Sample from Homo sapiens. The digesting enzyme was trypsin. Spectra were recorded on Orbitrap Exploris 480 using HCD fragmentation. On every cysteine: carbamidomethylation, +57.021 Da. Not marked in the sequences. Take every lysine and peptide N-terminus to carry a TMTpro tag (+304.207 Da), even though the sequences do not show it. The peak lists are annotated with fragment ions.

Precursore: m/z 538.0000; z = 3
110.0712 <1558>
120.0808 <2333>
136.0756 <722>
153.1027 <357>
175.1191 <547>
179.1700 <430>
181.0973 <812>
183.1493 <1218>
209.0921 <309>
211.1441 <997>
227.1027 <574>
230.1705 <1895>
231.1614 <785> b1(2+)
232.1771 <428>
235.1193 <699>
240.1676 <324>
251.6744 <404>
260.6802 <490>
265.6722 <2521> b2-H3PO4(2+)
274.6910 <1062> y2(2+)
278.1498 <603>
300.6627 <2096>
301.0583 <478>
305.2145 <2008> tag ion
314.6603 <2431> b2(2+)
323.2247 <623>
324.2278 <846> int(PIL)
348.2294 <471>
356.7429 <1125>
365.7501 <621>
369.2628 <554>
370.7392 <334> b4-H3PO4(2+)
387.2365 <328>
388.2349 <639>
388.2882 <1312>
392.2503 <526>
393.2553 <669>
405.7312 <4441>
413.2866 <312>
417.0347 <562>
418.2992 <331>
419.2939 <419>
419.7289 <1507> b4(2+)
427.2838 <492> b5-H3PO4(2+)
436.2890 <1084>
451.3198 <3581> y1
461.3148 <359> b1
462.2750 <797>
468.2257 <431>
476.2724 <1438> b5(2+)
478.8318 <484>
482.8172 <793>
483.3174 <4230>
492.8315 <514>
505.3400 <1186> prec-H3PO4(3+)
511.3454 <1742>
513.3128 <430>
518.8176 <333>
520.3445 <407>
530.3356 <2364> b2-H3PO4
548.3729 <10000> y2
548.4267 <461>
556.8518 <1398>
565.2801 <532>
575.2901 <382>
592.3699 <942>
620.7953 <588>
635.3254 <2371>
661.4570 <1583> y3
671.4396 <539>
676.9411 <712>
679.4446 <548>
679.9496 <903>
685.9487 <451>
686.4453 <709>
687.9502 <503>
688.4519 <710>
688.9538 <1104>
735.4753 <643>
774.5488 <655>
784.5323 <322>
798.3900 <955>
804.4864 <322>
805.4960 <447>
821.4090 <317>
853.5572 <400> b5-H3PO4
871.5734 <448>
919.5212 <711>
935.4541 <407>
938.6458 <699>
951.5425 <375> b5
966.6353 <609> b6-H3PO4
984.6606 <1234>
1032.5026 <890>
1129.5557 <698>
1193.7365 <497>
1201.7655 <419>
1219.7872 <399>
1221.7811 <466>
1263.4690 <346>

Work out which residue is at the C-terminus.
Lysine (K).

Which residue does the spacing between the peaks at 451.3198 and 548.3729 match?
The residue mass of proline (P) is 97.0528, which matches the gap of 97.0531.

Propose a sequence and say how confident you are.
RS[Phospho]PILLPK
Confidence: 99%
Also possible: nothing close

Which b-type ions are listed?
b1, b2, b4 and b5.

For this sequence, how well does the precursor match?
Using the theoretical m/z of 537.9996, one obtains an error of +0.7 ppm.

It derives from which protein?
Protein bicaudal D homolog 2 (BICD2, Q8TD16), residues 581 to 588.

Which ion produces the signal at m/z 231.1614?
Peak at m/z 231.1614, assigned b1(2+): the first residue (R), charge 2+.